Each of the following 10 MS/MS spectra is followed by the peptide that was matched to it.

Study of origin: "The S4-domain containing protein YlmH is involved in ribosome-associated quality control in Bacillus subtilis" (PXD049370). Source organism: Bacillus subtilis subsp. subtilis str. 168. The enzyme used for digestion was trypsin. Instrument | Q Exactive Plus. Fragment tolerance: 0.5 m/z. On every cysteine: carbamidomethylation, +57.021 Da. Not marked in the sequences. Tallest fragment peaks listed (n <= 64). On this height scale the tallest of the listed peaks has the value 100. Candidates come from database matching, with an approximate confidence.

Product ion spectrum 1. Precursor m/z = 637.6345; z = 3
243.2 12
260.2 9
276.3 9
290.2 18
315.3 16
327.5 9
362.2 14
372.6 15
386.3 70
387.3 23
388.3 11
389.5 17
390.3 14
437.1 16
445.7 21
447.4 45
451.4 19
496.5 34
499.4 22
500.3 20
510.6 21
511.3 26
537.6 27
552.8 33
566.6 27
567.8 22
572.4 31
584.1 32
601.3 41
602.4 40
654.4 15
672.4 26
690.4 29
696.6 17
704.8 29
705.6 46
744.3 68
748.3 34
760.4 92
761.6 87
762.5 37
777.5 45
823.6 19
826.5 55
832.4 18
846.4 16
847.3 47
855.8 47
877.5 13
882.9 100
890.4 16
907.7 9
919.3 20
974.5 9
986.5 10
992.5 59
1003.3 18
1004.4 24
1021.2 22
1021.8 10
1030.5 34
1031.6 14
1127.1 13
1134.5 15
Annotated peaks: 260.2 [y2 +IK] | 748.3 [y6] | 877.5 [y7 +E] | 992.5 [y8 +D] | 919.3 [b8] | 826.5 [b14^2] | 882.9 [b15^2 +I] | 243.2 [y2-NH3] | 451.4 [b8-H2O^2]
Matches:
- IQM(+15.99)PSCSVDELM(+15.99)EVIK: fairly high

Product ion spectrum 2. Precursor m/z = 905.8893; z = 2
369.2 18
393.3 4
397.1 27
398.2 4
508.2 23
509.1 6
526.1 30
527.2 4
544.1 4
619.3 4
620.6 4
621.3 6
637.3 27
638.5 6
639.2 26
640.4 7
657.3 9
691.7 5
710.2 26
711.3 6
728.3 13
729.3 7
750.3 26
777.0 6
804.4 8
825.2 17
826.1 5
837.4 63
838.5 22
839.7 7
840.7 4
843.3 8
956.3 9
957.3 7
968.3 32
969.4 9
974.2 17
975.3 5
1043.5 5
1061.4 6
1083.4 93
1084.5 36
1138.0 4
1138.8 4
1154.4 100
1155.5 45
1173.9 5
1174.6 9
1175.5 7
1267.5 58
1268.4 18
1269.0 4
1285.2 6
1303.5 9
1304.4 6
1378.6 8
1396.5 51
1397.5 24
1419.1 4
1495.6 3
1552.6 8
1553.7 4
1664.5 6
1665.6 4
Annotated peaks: 393.3 [y3 +MDK] | 508.2 [y4 +D] | 637.3 [y5 +E] | 750.3 [y6 +L] | 837.4 [y7 +S] | 968.3 [y8 +M] | 1083.4 [y9 +D] | 1154.4 [y10 +A] | 1267.5 [y11 +L] | 1396.5 [y12 +E] | 1495.6 [y13 +V] | 1552.6 [y14 +G] | 777.0 [y14^2] | 544.1 [b5] | 657.3 [b6 +L] | 728.3 [b7 +A] | 843.3 [b8 +D] | 1061.4 [b10 +MS] | 1174.6 [b11 +L] | 1303.5 [b12 +E] | 1664.5 [b15 +DMD] | 619.3 [y5-H2O] | 1378.6 [y12-H2O] | 397.1 [b4-H2O] | 526.1 [b5-H2O] | 639.2 [b6-H2O] | 710.2 [b7-H2O] | 825.2 [b8-H2O] | 956.3 [b9-H2O] | 1043.5 [b10-H2O] | 398.2 [b4-H2O isotope] | 509.1 [y4 isotope] | 638.5 [y5 isotope] | 640.4 [b6-H2O isotope] | 729.3 [b7 isotope] | 826.1 [b8-H2O isotope] | 838.5 [y7 isotope] | 969.4 [y8 isotope] | 1084.5 [y9 isotope] | 1155.5 [y10 isotope] | 1175.5 [b11 isotope] | 1268.4 [y11 isotope] | 1304.4 [b12 isotope] | 1397.5 [y12 isotope] | 1553.7 [y14 isotope] | 1665.6 [b15 isotope]
Matches:
- EEGVELADMSLEDMDK: high

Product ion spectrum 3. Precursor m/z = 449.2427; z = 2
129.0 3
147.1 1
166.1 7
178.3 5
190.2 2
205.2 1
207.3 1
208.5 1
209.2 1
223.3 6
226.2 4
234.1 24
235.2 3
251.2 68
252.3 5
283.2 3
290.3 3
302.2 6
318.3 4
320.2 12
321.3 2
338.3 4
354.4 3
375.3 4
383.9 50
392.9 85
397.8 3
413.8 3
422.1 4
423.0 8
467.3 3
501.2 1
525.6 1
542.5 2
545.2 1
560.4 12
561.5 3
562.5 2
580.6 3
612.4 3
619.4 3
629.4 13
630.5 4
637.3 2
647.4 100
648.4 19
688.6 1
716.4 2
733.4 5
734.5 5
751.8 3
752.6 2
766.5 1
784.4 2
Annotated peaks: 318.3 [y3 +GNK] | 560.4 [y5 +EI] | 647.4 [y6 +S] | 784.4 [y7 +H] | 392.9 [y7^2] | 251.2 [b2 +IH] | 338.3 [b3 +S] | 467.3 [b4 +E] | 629.4 [y6-H2O] | 766.5 [y7-H2O] | 383.9 [y7-H2O^2] | 320.2 [b3-H2O] | 619.4 [b6-H2O] | 733.4 [b7-H2O] | 223.3 [a2] | 234.1 [b4^2 or b2-NH3] | 561.5 [y5 isotope] | 630.5 [y6-H2O isotope] | 648.4 [y6 isotope]
Matches:
- IHSEIGNK: high

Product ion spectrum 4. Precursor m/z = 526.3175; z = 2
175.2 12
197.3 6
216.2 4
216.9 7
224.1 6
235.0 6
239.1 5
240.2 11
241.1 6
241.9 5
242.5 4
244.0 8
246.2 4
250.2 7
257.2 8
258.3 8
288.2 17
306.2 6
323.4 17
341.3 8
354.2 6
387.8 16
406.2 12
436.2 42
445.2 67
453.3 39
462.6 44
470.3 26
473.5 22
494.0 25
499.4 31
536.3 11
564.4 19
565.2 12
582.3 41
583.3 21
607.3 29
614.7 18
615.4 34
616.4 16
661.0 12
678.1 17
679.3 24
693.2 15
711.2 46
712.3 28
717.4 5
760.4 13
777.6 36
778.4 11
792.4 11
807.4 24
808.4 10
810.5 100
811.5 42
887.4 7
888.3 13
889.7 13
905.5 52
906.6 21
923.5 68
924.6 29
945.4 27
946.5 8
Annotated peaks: 445.2 [y4] | 582.3 [y5 +H] | 711.2 [y6 +E] | 810.5 [y7 +V] | 923.5 [y8 +L] | 462.6 [y8^2] | 341.3 [b3 +KLV] | 470.3 [b4 +E] | 607.3 [b5 +H] | 777.6 [b7 +GL] | 905.5 [b8 +Q] | 257.2 [y2-H2O] | 792.4 [y7-H2O] | 224.1 [b2-H2O] | 760.4 [b7-NH3] | 887.4 [b8-H2O] | 583.3 [y5 isotope] | 712.3 [y6 isotope] | 778.4 [b7 isotope] | 811.5 [y7 isotope] | 906.6 [b8 isotope] | 924.6 [y8 isotope]
Matches:
- KLVEHGLQK: high

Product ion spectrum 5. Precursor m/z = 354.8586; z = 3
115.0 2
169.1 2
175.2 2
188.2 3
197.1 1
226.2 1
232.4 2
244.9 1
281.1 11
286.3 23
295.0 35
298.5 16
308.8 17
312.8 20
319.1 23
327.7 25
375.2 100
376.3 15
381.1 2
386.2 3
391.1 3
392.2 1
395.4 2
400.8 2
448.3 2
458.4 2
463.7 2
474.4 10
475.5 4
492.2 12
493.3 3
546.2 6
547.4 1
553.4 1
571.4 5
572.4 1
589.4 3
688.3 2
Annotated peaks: 175.2 [y1 +R] | 375.2 [y3 +TV] | 188.2 [y3^2] | 474.4 [y4 +V] | 571.4 [y5 +P] | 458.4 [y8^2 +DKT] | 391.1 [b3 +M(+15.99)DK] | 492.2 [b4 +T] | 589.4 [b5 +P] | 295.0 [b5^2] | 395.4 [b7^2 +VT] | 327.7 [y6-H2O^2] | 386.2 [b7-H2O^2] | 286.3 [y5^2 or b5-H2O^2] | 376.3 [y3 isotope] | 475.5 [y4 isotope] | 493.3 [b4 isotope] | 572.4 [y5 isotope]
Matches:
- M(+15.99)DKTPVTVR: high

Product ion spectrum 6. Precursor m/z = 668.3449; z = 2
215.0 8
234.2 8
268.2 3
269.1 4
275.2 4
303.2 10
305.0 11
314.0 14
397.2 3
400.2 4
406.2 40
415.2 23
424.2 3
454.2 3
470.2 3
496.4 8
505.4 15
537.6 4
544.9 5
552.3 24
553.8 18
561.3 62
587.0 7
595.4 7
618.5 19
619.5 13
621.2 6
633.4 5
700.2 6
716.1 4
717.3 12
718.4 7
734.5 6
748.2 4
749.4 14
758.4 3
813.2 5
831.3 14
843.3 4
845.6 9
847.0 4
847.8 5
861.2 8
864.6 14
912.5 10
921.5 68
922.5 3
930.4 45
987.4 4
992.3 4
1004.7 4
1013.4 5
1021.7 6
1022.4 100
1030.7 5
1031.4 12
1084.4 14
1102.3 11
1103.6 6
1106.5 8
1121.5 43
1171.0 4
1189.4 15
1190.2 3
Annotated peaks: 234.2 [y2 +SK] | 305.0 [y3 +A] | 406.2 [y4 +T] | 505.4 [y5 +V] | 618.5 [y6 +I] | 749.4 [y7 +M] | 864.6 [y8 +D] | 921.5 [y9 +G] | 1022.4 [y10 +T] | 1121.5 [y11 +V] | 561.3 [y11^2] | 215.0 [b2 +DV] | 314.0 [b3 +V] | 415.2 [b4 +T] | 831.3 [b8] | 930.4 [b9 +V] | 1031.4 [b10 +T] | 1102.3 [b11 +A] | 1189.4 [b12 +S] | 1103.6 [y11-H2O] | 552.3 [y11-H2O^2] | 397.2 [b4-H2O] | 454.2 [b5-H2O] | 700.2 [b7-H2O] | 813.2 [b8-H2O] | 912.5 [b9-H2O] | 1013.4 [b10-H2O] | 1084.4 [b11-H2O] | 922.5 [y9 isotope] | 1190.2 [b12 isotope]
Matches:
- DVVTGDMIVTASK: high

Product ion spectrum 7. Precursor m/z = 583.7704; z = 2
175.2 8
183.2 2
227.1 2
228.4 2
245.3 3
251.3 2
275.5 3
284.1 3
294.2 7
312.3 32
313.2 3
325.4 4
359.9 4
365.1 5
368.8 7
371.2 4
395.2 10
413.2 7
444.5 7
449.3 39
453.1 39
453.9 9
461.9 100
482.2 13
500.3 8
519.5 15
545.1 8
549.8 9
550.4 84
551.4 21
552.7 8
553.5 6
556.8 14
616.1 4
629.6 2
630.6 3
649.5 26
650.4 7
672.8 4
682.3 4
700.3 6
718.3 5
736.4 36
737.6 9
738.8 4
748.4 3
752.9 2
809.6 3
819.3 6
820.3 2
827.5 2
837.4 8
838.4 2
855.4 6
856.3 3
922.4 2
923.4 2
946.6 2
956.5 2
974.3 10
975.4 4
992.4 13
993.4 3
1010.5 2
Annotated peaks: 175.2 [y1 +R] | 312.3 [y2 +H] | 449.3 [y3 +H] | 550.4 [y4 +T] | 649.5 [y5 +V] | 736.4 [y6 +S] | 368.8 [y6^2] | 922.4 [y7 +W] | 461.9 [y7^2] | 519.5 [y8^2 +D] | 245.3 [b2 +ED] | 718.3 [b6] | 855.4 [b7 +H] | 992.4 [b8 +H] | 294.2 [y2-H2O] | 227.1 [b2-H2O] | 413.2 [b3-H2O] | 500.3 [b4-H2O] | 700.3 [b6-H2O] | 837.4 [b7-H2O] | 551.4 [y4 isotope] | 650.4 [y5 isotope] | 737.6 [y6 isotope] | 838.4 [b7-H2O isotope] | 856.3 [b7 isotope] | 993.4 [b8 isotope]
Matches:
- EDWSVTHHR: high

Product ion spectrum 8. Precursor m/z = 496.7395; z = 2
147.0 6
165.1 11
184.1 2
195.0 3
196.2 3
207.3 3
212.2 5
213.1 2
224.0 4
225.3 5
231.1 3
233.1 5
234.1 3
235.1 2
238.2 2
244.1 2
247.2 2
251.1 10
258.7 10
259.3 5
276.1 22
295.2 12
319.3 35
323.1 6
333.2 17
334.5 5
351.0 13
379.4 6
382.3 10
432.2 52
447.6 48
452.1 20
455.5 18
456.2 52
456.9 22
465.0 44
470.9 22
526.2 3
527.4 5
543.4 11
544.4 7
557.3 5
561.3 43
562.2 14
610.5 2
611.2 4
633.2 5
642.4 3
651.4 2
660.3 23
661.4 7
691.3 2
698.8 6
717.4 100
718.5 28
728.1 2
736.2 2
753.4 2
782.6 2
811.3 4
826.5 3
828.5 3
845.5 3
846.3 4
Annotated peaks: 147.0 [y1 +K] | 319.3 [y3 +GD] | 561.3 [y5 +EI] | 660.3 [y6 +V] | 717.4 [y7 +G] | 845.5 [y8 +Q] | 276.1 [b2 +M(+15.99)Q] | 333.2 [b3 +G] | 846.3 [b8] | 244.1 [y2-H2O] | 642.4 [y6-H2O] | 432.2 [y4 or b4] | 562.2 [y5 isotope] | 661.4 [y6 isotope] | 718.5 [y7 isotope]
Matches:
- M(+15.99)QGVEIGDK: high

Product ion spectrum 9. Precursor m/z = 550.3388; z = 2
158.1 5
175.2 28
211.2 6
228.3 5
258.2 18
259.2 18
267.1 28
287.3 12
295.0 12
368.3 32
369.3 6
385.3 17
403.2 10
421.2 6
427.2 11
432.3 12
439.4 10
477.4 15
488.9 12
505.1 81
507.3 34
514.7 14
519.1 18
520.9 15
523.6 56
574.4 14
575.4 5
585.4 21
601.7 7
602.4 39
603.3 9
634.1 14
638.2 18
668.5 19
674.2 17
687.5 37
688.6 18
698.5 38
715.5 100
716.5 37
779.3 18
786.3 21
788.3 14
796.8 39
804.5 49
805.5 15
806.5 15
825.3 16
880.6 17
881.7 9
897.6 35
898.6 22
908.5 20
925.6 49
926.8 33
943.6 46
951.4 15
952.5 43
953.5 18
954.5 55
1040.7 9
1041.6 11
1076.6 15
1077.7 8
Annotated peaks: 175.2 [y1 +R] | 385.3 [y3 +PL] | 668.5 [y6 +AVL] | 943.6 [y8 +FQ] | 432.3 [b3 +RFQ] | 602.4 [b5 +AV] | 715.5 [b6 +L] | 925.6 [b8 +PL] | 158.1 [y1-NH3] | 368.3 [y3-NH3] | 287.3 [b2-NH3] | 585.4 [b5-NH3] | 698.5 [b6-NH3] | 908.5 [b8-NH3] | 574.4 [a5] | 369.3 [y3-NH3 isotope] | 603.3 [b5 isotope] | 716.5 [b6 isotope] | 926.8 [b8 isotope]
Matches:
- RFQAVLPLR: high

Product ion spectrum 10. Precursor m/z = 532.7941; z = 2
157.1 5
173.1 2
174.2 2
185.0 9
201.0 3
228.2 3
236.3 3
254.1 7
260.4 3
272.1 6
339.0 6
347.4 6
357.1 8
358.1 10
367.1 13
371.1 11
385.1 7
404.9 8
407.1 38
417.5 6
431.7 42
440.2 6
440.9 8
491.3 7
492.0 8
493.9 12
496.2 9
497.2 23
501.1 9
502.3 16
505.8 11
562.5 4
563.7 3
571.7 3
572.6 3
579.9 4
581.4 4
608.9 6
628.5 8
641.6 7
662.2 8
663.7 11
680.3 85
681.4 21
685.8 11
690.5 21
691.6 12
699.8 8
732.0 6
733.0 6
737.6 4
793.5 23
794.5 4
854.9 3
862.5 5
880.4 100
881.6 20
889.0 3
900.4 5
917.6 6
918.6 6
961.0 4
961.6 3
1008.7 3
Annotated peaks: 347.4 [y3 +SLK] | 680.3 [y5 +WM(+15.99)] | 793.5 [y6 +I] | 880.4 [y7 +S] | 440.9 [y7^2] | 497.2 [y8^2 +L] | 185.0 [b2 +AL] | 272.1 [b3 +S] | 385.1 [b4 +I] | 918.6 [b8] | 662.2 [y5-H2O] | 862.5 [y7-H2O] | 431.7 [y7-H2O^2] | 254.1 [b3-H2O] | 367.1 [b4-H2O] | 900.4 [b8-H2O] | 157.1 [a2] | 681.4 [y5 isotope] | 794.5 [y6 isotope] | 881.6 [y7 isotope]
Matches:
- ALSIWM(+15.99)SLK: high